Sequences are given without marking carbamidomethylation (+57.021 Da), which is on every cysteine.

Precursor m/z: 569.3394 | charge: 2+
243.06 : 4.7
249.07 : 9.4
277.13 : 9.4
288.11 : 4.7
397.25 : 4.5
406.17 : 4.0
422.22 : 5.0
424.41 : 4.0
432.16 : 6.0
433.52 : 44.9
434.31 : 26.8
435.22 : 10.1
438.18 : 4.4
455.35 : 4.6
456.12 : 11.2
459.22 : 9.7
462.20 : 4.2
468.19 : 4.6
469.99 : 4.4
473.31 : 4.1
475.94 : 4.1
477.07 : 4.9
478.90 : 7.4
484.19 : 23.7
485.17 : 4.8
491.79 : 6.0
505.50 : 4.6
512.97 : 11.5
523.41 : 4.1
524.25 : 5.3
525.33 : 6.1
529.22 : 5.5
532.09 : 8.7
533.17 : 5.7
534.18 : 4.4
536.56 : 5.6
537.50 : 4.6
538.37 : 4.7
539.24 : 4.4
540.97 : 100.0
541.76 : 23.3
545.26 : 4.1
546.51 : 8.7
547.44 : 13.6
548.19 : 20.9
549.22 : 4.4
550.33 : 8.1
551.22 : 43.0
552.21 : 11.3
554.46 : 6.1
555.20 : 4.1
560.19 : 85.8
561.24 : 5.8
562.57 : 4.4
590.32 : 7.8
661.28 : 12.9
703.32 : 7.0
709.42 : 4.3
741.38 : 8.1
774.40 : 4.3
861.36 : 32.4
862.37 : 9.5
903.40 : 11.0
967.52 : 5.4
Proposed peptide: YLSLLLM(+15.99)LR
Probability correct: 99%
Mods: oxidation on M7
Chemical formula: C53H92N12O13S
Explained intensity: 30%
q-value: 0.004
Peptide ends: one end was not made by the enzyme
Order not shown by the fragments: Y1-L2, L8-R9
Labelled peaks:
243.06 : 4.7 (?)
249.07 : 9.4 (a2)
277.13 : 9.4 (b2)
288.11 : 4.7 (y2)
397.25 : 4.5 (?)
406.17 : 4.0 (?)
422.22 : 5.0 (?)
424.41 : 4.0 (?)
432.16 : 6.0 (?)
433.52 : 44.9 (?)
434.31 : 26.8 (?)
435.22 : 10.1 (?)
438.18 : 4.4 (?)
455.35 : 4.6 (?)
456.12 : 11.2 (?)
459.22 : 9.7 (b4-H2O)
462.20 : 4.2 (?)
468.19 : 4.6 (?)
469.99 : 4.4 (?)
473.31 : 4.1 (?)
475.94 : 4.1 (?)
477.07 : 4.9 (b4)
478.90 : 7.4 (?)
484.19 : 23.7 (?)
485.17 : 4.8 (?)
491.79 : 6.0 (?)
505.50 : 4.6 (?)
512.97 : 11.5 (?)
523.41 : 4.1 (?)
524.25 : 5.3 (?)
525.33 : 6.1 (?)
529.22 : 5.5 (?)
532.09 : 8.7 (?)
533.17 : 5.7 (?)
534.18 : 4.4 (?)
536.56 : 5.6 (?)
537.50 : 4.6 (?)
538.37 : 4.7 (?)
539.24 : 4.4 (?)
540.97 : 100.0 (?)
541.76 : 23.3 (?)
545.26 : 4.1 (?)
546.51 : 8.7 (?)
547.44 : 13.6 (?)
548.19 : 20.9 (y4)
549.22 : 4.4 (y4 iso1)
550.33 : 8.1 (?)
551.22 : 43.0 (?)
552.21 : 11.3 (?)
554.46 : 6.1 (?)
555.20 : 4.1 (?)
560.19 : 85.8 (p-H2O^2)
561.24 : 5.8 (?)
562.57 : 4.4 (?)
590.32 : 7.8 (b5)
661.28 : 12.9 (y5)
703.32 : 7.0 (b6)
709.42 : 4.3 (?)
741.38 : 8.1 (?)
774.40 : 4.3 (y6)
861.36 : 32.4 (y7)
862.37 : 9.5 (y7 iso1)
903.40 : 11.0 (?)
967.52 : 5.4 (?)

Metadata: Sample conditions: run type: standard; material: synthetic tryptic peptide pool. Peptides were fragmented with CID and the spectra were recorded on Orbitrap Fusion ETD. Fragment masses are of low resolution, good to about 0.5 m/z. No biological sample was used; the peptides were synthesised.